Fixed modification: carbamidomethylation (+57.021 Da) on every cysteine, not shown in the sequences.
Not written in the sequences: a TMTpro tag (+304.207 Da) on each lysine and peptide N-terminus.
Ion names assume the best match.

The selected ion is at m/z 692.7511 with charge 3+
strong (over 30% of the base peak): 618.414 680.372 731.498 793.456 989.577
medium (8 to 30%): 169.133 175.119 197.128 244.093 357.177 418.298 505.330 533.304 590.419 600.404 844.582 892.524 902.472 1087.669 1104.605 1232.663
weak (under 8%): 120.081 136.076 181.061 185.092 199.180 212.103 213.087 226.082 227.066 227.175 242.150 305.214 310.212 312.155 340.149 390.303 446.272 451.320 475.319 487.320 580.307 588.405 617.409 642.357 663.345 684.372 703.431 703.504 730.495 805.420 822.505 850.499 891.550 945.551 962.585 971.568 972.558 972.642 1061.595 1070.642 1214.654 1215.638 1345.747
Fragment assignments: 989.577 -> y9 | 731.498 -> b4 | 618.414 -> b3 | 793.456 -> y7 | 680.372 -> y6 | 505.330 -> b2 | 1104.605 -> y10 | 844.582 -> b5 | 1087.669 -> b7 | 169.133 -> int PV-CO | 892.524 -> y8 | 533.304 -> y5 | 418.298 -> b1 | 600.404 -> b3-H2O | 1232.663 -> y11 | 197.128 -> int PV | 590.419 -> a3 | 357.177 -> int LQD | 244.093 -> int QD | 175.119 -> y1 | 120.081 -> imm. F | 242.150 -> int LQ | 703.504 -> a4 | 487.320 -> b2-H2O | 446.272 -> y4 | 310.212 -> int PVL | 1215.638 -> y11-NH3 | 972.642 -> b6 | 312.155 -> int DPV | 1345.747 -> y12 | 972.558 -> y9-NH3 | 390.303 -> a1 | 305.214 -> whole tag | 199.180 -> int II-CO | 185.092 -> int DP-CO | 971.568 -> y9-H2O | 663.345 -> y6-NH3 | 213.087 -> int DP | 227.175 -> int II | 1214.654 -> y11-H2O | 1070.642 -> b7-NH3
Best match: LSIILQDPVLFSGTIR 0.99
Modifications: only the fixed ones; Formula: C90[13C]7H163N21[15N]2O26; Protein match: ATP-binding cassette sub-family C member 8 (Abcc8, Q09429); Taxon: Rattus norvegicus

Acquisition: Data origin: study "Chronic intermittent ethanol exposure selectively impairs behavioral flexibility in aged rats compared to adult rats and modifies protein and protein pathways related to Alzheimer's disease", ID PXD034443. The sample was taken from Rattus norvegicus. Experimental condition: material: hippocampus; time: aged (70 weeks old at start); tmt mix: ethanol gavage and water gavage rats; fraction: 22. The protease here was trypsin. MS/MS acquired on Q Exactive HF.